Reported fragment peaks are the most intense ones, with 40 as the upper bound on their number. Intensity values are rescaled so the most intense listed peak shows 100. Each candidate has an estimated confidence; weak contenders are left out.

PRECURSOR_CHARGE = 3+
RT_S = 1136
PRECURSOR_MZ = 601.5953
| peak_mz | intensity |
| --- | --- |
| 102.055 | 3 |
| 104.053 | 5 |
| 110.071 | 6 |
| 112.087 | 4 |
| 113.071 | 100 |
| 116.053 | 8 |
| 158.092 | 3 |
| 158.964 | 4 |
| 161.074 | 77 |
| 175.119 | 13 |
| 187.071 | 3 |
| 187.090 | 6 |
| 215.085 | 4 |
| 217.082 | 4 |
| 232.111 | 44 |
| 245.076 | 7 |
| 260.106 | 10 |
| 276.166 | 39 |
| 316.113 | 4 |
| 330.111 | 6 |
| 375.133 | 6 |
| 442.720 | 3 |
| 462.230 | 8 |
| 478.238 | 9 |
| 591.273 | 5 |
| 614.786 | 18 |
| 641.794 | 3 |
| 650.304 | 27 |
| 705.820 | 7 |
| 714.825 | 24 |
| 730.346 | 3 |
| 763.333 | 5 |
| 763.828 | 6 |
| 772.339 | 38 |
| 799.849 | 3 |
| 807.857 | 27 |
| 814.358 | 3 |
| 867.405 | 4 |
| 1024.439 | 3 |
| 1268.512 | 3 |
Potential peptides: {"(+57.02)-MADEAGSEAHREGETR": "probable"}
Modifications: carbamidomethylation on the N-terminus
Explained intensity: 75%
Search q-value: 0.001
Source protein: Fibrinogen alpha chain (Fga, E9PV24)
Protein positions: 525-540
Precursor neutral mass: 1801.764 Da
Order not fixed by the main ion series: G6-E8, H10-R11, G13-E14
Peak assignments:
imm. E	102.055
imm. M	104.053
imm. H	110.071
imm. R-NH3	112.087
y1-NH3	158.092
a1	161.074
y1	175.119
internal AD	187.071
internal SE	217.082
a2	232.111
internal DE	245.076
b2	260.106
y2	276.166
internal ADE	316.113
b3	375.133
y7^2+	442.720
y4	462.230
y8^2+	478.238
y5	591.273
y11^2+	614.786
y12-NH3^2+	641.794
y12^2+	650.304
y13-H2O^2+	705.820
y13^2+	714.825
y6-NH3	730.346
y14-H2O^2+	763.333
y14-NH3^2+	763.828
y14^2+	772.339
y15^2+	807.857
y7-NH3	867.405

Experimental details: The sample was obtained from Mus musculus. Conditions of this sample: strain: CD1; material: plasma; extract: heparin-bound fraction; health: normal pancreas. Cleaved with trypsin. Tandem mass spectra were obtained on Q Exactive.